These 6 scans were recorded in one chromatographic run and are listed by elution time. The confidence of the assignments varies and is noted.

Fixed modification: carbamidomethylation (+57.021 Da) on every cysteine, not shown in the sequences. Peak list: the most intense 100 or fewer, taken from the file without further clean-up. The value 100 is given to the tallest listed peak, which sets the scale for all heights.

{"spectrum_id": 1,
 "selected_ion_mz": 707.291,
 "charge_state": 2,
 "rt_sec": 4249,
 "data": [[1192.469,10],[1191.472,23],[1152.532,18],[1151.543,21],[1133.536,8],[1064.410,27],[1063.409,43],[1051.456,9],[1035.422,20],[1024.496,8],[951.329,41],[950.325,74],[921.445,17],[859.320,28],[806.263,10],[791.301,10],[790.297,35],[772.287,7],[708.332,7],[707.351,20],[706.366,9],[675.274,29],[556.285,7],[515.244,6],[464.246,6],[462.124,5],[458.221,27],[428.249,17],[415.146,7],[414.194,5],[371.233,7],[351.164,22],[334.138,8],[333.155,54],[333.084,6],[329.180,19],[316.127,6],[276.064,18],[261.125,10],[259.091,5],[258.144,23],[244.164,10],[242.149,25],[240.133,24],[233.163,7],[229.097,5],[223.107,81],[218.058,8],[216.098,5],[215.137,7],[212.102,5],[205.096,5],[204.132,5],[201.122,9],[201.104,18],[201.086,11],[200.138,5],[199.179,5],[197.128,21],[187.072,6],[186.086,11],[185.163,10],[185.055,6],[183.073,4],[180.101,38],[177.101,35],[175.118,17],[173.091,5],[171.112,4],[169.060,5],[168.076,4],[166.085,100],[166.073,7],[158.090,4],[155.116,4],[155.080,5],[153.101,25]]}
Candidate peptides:
  KEAEGCDCLQGF, 0.99
Molecular formula: C57H88N16O22S2
Matched intensity: 63%
Neutral mass: 1412.567 Da
Termini: one end was not made by the enzyme
Residues the ladder does not order: K1-E2
Marked peaks:
* 158.090 = QG-CO internal
* 166.085 = y1
* 169.060 = EG-H2O internal
* 173.091 = EA-CO internal
* 183.073 = EA-H2O internal
* 186.086 = QG internal
* 187.072 = EG internal
* 201.086 = EA internal
* 205.096 = y2-H2O
* 218.058 = GC internal
* 223.107 = y2
* 240.133 = b2-H2O
* 242.149 = LQ internal
* 258.144 = b2
* 276.064 = CD internal
* 329.180 = b3
* 333.084 = GCD internal
* 333.155 = y3-H2O
* 334.138 = y3-NH3
* 351.164 = y3
* 458.221 = b4
* 462.124 = EGCD internal
* 464.246 = y4
* 515.244 = b5
* 675.274 = b6
* 772.287 = b7-H2O
* 790.297 = b7
* 791.301 = b7 M+1
* 950.325 = b8
* 951.329 = b8 M+1
* 1035.422 = a9
* 1063.409 = b9
* 1064.410 = b9 M+1
* 1191.472 = b10
* 1192.469 = b10 M+1

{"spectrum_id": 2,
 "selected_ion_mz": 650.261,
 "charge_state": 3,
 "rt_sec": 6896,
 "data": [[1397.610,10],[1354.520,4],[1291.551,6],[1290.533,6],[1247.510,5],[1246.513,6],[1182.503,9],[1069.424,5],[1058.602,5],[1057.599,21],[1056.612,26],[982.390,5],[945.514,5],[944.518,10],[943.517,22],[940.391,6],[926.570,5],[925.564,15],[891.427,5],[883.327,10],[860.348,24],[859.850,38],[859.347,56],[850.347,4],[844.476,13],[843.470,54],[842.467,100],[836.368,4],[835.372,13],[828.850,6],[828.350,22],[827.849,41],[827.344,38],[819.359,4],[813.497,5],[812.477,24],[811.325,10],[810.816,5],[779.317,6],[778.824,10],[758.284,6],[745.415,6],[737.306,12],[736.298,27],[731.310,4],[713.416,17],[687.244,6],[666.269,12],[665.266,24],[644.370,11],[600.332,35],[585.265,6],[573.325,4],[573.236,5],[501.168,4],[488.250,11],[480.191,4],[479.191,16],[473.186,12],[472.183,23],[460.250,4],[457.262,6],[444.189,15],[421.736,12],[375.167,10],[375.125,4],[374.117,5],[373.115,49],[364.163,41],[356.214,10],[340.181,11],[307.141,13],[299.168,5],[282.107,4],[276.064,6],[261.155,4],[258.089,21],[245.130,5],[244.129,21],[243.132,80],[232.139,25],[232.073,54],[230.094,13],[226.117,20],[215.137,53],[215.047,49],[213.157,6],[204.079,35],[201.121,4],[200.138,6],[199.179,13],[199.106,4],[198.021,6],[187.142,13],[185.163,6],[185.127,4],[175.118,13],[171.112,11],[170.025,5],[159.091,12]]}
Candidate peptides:
  ACPCDVLEM[Oxidation]VAWDGCK with a sodium ion in place of a proton (+21.982 Da) (unlocalised), 0.90
Neutral mass: 1947.761 Da
Marked peaks:
* 159.091 = immonium W
* 204.079 = a2
* 232.073 = b2
* 307.141 = y2
* 364.163 = y3
* 373.115 = PCD internal
* 374.117 = PCD internal M+1
* 472.183 = PCDV internal
* 473.186 = PCDV internal M+1
* 479.191 = y4
* 480.191 = y4 M+1
* 573.236 = y14 3+
* 585.265 = PCDVL internal
* 665.266 = y5
* 666.269 = y5 M+1
* 736.298 = y6
* 737.306 = y6 M+1
* 778.824 = y13-CH4SO 2+
* 810.816 = y13 2+
* 827.344 = y14-CH4SO 2+
* 827.849 = y14-CH4SO 2+ M+1
* 828.350 = y14-CH4SO 2+ M+2
* 828.850 = y14-CH4SO 2+ M+3
* 835.372 = y7
* 836.368 = y7 M+1
* 850.347 = y14-H2O 2+
* 859.347 = y14 2+
* 859.850 = y14 2+ M+1
* 860.348 = y14 2+ M+2
* 1069.424 = y9-CH4SO
* 1246.513 = y10
* 1247.510 = y10 M+1

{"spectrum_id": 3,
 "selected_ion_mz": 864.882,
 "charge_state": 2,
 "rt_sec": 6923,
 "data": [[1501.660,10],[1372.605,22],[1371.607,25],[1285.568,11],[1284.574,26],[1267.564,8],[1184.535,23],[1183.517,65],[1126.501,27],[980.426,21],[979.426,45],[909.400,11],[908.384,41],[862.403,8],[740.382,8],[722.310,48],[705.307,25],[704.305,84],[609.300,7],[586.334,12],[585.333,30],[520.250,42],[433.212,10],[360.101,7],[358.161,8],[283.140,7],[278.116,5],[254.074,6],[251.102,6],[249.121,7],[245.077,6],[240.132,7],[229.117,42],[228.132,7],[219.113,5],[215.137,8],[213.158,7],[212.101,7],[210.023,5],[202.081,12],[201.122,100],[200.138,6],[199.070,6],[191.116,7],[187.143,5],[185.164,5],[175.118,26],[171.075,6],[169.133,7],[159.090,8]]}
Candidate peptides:
  DIESTGFAWW[Oxidation]SGNSR, 0.75
  other, 0.25
Neutral mass: 1727.749 Da
Marked peaks:
* 159.090 = immonium W
* 175.118 = y1
* 191.116 = FA-CO internal
* 201.122 = a2
* 202.081 = NS internal
* 219.113 = FA internal
* 229.117 = b2
* 358.161 = b3
* 433.212 = y4
* 520.250 = y5
* 704.305 = y6-H2O
* 705.307 = y6-H2O M+1
* 722.310 = y6
* 908.384 = y7
* 979.426 = y8
* 980.426 = y8 M+1
* 1126.501 = y9
* 1183.517 = y10
* 1267.564 = y11-NH3
* 1284.574 = y11
* 1285.568 = y11 M+1
* 1371.607 = y12
* 1372.605 = y12 M+1

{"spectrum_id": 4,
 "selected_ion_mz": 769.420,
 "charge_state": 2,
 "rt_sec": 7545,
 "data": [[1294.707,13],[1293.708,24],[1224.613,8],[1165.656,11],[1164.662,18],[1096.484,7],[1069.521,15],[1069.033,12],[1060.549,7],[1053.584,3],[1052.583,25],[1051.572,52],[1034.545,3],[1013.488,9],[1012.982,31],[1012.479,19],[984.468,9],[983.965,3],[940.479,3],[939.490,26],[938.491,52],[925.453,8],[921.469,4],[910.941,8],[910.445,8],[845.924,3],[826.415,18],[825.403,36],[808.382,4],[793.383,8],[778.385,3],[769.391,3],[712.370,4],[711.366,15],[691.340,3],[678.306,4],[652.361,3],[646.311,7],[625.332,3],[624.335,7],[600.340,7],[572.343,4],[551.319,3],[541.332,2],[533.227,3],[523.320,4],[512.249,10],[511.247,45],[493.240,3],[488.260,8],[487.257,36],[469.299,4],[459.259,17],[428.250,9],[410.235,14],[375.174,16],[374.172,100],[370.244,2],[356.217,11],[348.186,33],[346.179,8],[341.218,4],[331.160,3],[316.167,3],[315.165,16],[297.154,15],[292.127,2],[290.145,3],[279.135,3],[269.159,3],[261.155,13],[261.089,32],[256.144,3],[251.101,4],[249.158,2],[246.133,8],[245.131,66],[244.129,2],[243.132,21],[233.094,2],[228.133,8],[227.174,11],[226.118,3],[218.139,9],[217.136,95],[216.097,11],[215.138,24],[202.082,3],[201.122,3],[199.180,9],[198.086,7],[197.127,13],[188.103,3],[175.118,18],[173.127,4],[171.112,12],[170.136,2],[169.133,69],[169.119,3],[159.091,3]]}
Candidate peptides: unassigned
Neutral mass: 1536.825 Da

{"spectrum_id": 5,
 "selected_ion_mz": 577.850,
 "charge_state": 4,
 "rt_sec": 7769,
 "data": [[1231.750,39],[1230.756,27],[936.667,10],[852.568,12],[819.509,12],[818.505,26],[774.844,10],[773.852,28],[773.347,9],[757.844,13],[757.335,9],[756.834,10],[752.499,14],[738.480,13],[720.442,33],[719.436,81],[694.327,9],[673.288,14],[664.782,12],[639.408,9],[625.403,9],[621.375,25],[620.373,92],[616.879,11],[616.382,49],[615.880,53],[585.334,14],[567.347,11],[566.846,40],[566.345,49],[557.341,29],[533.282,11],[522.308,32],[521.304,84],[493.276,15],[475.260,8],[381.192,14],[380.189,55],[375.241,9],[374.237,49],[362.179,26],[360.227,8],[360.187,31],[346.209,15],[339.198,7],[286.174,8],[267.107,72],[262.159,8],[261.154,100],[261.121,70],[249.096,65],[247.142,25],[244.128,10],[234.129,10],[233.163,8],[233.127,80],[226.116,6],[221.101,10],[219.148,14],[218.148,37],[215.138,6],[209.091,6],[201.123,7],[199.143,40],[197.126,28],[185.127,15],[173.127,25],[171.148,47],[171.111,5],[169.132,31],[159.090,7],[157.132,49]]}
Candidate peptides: unassigned
Neutral mass: 2307.371 Da

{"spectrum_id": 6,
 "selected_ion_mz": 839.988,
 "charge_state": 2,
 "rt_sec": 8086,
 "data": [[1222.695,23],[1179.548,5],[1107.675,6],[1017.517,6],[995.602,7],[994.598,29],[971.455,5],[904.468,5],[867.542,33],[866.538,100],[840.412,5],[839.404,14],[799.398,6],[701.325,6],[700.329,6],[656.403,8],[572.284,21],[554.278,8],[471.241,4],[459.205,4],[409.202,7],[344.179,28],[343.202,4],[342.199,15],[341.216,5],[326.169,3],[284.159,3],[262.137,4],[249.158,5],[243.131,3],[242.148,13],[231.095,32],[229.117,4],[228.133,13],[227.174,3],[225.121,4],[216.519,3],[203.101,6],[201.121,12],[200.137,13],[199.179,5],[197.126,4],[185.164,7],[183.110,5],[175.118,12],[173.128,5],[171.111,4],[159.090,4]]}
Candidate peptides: no confident match
Neutral mass: 1677.961 Da

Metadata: The digestion used trypsin. The instrument used was Q Exactive.